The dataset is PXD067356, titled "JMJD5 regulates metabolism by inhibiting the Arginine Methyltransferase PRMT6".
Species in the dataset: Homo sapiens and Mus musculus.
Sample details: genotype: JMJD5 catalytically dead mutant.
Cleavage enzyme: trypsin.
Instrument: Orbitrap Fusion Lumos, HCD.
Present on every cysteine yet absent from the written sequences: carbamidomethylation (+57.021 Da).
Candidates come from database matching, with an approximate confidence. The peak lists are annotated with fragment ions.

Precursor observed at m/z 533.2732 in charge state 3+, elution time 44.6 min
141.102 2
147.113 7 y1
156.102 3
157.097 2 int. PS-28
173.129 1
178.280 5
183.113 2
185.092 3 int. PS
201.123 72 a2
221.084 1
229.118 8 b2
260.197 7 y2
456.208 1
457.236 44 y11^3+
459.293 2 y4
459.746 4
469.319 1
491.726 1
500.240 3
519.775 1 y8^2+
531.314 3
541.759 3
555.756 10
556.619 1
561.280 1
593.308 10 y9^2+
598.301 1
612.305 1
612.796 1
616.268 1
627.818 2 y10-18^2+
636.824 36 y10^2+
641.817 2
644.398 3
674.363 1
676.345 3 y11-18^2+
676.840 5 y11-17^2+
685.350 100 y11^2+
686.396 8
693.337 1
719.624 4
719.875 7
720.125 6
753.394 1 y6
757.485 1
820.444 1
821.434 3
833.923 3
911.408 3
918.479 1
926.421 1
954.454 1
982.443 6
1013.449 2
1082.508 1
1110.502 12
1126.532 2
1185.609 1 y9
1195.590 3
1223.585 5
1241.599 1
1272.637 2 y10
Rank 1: DIPSFERYMAQLK [0.99]
Chemical formula: C72H112N18O21S | Share of listed intensity explained: 70% | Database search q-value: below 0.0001 | Neutral mass: 1596.798 Da